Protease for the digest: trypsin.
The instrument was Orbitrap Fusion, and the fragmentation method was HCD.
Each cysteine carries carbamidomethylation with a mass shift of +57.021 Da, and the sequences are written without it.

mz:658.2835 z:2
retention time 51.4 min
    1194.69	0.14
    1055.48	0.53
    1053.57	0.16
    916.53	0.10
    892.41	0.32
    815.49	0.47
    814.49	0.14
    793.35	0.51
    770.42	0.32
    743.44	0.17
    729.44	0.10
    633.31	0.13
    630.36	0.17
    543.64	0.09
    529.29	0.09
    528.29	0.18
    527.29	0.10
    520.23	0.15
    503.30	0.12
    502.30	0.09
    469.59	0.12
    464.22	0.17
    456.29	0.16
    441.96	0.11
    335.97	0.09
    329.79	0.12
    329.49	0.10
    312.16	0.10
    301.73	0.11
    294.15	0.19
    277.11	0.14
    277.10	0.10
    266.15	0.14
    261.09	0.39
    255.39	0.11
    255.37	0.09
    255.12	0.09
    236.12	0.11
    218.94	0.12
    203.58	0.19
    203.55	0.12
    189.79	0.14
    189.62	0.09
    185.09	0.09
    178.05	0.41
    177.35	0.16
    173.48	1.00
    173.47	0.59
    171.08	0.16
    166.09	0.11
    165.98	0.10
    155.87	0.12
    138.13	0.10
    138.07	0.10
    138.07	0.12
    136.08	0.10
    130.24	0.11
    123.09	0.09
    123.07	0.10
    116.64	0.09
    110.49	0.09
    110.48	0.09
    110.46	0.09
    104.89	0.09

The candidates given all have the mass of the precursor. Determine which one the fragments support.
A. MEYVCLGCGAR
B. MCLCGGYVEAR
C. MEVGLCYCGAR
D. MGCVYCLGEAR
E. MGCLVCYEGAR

A - MEYVCLGCGAR.

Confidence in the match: 0.99
Identified fragments:
  1055.48 y9
  793.35 y7
  261.09 b2
  892.41 y8
  520.23 y5
  633.31 y6
  136.08 imm. Y